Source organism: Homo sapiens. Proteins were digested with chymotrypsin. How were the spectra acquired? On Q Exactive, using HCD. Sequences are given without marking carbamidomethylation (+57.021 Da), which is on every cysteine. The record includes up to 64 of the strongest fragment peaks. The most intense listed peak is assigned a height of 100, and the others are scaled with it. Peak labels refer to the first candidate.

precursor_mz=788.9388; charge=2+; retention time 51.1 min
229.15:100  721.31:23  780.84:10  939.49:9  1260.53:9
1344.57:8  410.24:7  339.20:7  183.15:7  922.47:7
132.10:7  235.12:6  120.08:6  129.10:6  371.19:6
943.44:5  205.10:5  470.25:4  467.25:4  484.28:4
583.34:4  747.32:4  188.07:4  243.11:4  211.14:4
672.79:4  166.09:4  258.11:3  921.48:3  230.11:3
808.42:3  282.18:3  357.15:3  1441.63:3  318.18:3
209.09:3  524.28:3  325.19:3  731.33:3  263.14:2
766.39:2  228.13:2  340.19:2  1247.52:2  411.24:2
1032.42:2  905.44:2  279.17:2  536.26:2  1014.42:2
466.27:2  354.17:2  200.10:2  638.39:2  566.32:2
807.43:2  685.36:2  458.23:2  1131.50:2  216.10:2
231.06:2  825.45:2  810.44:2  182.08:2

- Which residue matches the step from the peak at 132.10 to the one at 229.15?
  The two peaks differ by 97.05; this matches proline (P), residue mass 97.05.

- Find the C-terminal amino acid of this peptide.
  The residue is leucine or isoleucine (L/I).

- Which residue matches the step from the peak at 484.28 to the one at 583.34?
  The match is valine (V): gap 99.06, residue mass 99.07.

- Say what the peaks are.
  y1 +L = 132.10, y2 +P = 229.15, y6 = 638.39, b2 +QE = 258.11, b3 +L = 371.19, b4 +L = 484.28, b5 +V = 583.34, b7 +NQ = 825.45, b8 +N = 939.49, y2-H2O = 211.14, y3-H2O = 339.20, y3-NH3 = 340.19, y4-H2O = 410.24, b3-NH3 = 354.17, b4-H2O = 466.27, b4-NH3 = 467.25, b5-NH3 = 566.32, b7-H2O = 807.43, b7-NH3 = 808.42, b8-H2O = 921.48, b8-NH3 = 922.47, a2 = 230.11, int(AQ) = 200.10, int(NQ) = 243.11, int(PIA) = 282.18, int(NPI) = 325.19, int(NQN) = 357.15

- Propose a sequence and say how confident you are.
  QELLVNQNPIAQPL (0.99)

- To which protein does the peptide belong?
  H/ACA ribonucleoprotein complex subunit 2 (NHP2, Q9NX24), residues 25 to 38.

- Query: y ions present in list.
  y1, y2 and y6.

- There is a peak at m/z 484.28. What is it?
  The peak at m/z 484.28 comes from b4, that is, the first 4 residues (QELL), charge 1+.